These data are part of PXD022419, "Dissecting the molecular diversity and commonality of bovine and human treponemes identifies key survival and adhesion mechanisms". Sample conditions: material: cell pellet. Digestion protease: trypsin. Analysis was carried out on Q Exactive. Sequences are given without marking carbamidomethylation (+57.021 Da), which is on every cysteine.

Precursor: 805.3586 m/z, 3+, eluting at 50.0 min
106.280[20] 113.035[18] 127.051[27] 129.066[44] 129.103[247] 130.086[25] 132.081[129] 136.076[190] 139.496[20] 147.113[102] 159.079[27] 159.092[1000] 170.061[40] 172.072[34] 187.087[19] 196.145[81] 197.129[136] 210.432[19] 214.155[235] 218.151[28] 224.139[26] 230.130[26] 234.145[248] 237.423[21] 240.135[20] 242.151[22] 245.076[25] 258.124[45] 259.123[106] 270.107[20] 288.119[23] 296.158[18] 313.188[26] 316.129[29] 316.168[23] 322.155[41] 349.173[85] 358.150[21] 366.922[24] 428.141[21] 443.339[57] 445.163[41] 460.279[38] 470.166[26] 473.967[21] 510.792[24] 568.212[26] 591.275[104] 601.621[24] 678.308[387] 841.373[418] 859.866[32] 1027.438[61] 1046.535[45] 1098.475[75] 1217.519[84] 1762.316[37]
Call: GNWEDAEKTGEVAWYSGNADSK
How sure: 99%
Formula: C104H148N28O39
Calculated mass: 2413.0458 Da
Intensity explained: 69%
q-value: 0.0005
Peak identities: 147.113 -> y1 | 234.145 -> y2 | 349.173 -> y3 | 591.275 -> y6 | 678.308 -> y7 | 841.373 -> y8 | 1027.438 -> y9 | 1098.475 -> y10 | 172.072 -> b2 | 358.150 -> b3 | 1217.519 -> b11 | 129.103 -> y1-H2O | 130.086 -> y1-NH3 | 470.166 -> b4-NH3 | 859.866 -> b15-H2O++ | 230.130 -> internal AW-CO | 245.076 -> internal ED | 258.124 -> internal AW | 270.107 -> internal TGE-H2O | 288.119 -> internal TGE | 316.129 -> internal WE | 136.076 -> immonium Y | 159.092 -> immonium W